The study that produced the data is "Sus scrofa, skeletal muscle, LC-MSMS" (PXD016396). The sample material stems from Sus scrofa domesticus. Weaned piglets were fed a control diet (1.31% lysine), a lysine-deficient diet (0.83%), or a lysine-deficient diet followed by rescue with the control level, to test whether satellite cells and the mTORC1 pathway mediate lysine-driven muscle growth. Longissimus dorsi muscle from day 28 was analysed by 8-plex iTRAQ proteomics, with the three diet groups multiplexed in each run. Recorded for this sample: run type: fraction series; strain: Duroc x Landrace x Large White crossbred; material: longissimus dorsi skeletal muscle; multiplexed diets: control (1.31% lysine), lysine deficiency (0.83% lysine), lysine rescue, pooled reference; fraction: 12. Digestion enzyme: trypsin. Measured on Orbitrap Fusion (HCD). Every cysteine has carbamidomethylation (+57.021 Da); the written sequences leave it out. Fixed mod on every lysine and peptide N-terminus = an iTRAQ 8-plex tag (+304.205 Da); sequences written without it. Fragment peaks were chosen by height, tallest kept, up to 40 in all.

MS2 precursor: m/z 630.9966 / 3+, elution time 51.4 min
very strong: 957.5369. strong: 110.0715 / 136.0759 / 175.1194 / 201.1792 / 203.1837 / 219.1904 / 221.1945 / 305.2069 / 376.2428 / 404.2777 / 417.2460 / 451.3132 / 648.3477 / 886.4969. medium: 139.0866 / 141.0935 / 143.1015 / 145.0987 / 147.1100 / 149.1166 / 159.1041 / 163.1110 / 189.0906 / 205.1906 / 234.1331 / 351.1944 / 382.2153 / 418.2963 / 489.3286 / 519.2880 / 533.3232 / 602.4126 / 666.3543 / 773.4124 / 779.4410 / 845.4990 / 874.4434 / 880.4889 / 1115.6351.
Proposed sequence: VEDPEHTLFGSVTR, high, 99%
Molecular formula: C76[13C]7H131N22[15N]O27 | Calculated monoisotopic mass: 1889.9790 Da | Error: -5.8 ppm | Residues whose order the peaks leave open: P4-E5, G10-T13
Labelled peaks: 175.1194 y1 | 648.3477 b3 | 110.0715 immonium H | 404.2777 b1 | 666.3543 y6 | 880.4889 y8 | 779.4410 y7 | 874.4434 b5 | 533.3232 b2 | 519.2880 y5